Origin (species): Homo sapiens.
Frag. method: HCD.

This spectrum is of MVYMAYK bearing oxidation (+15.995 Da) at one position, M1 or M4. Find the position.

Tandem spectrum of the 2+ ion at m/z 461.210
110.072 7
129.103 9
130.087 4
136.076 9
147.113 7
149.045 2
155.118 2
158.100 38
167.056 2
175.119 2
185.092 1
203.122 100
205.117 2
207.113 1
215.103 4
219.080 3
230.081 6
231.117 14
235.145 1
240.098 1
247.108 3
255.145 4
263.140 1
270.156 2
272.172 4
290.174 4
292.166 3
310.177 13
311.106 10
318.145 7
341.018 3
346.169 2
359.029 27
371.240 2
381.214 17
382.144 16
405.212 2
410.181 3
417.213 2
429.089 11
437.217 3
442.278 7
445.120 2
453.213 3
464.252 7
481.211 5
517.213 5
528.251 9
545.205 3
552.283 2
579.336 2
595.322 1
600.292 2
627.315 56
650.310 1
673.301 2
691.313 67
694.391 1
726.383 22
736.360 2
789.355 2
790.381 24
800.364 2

Modified at M4: MVYM(+15.99)AYK. M4 fits b2 at 231.117, y5 at 691.313 and y6 at 790.381; the alternative, M1, fails to.

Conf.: high
Labelled peaks:
  147.113 y1
  310.177 y2
  381.214 y3
  528.251 y4
  691.313 y5
  790.381 y6
  231.117 b2
  129.103 y1-18
  130.087 y1-17
  292.166 y2-18
  464.252 y4-64
  627.315 y5-64
  726.383 y6-64
  203.122 a2
  219.080 internal-M(+15.99)A
  235.145 internal-VY-28
  263.140 internal-VY
  311.106 internal-YM(+15.99)
  382.144 internal-YM(+15.99)A
  481.211 internal-VYM(+15.99)A
  545.205 internal-YM(+15.99)AY
  136.076 imm(Y)